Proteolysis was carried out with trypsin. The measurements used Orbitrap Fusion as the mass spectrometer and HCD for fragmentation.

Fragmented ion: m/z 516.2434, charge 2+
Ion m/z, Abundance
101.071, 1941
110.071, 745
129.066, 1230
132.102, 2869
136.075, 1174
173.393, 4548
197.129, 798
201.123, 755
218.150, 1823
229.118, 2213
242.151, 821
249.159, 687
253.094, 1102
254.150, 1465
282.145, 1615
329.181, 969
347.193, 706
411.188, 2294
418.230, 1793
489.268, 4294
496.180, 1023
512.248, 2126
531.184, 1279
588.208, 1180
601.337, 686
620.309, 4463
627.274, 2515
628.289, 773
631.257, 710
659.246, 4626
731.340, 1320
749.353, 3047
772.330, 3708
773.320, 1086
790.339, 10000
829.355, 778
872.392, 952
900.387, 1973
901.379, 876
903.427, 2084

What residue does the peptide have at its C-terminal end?
Leucine or isoleucine, L/I.

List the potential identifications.
GAIYDHDGAL
Est. probability: 99%

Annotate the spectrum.
y1 (132.102), y5 (512.248), y6 (627.274), y7 (790.339), y8 (903.427), b2 (129.066), b3 (242.151), b7 (772.330), b8 (829.355), b9 (900.387), a2 (101.071), a9 (872.392), int(DH) (253.094), int(YDHD) (531.184), immonium H (110.071), immonium Y (136.075)

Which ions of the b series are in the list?
b2, b3, b7, b8 and b9.

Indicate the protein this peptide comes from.
Arginine--tRNA ligase (argS, A0A0D8FYN6), residues 265 to 274.

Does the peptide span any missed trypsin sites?
No missed sites.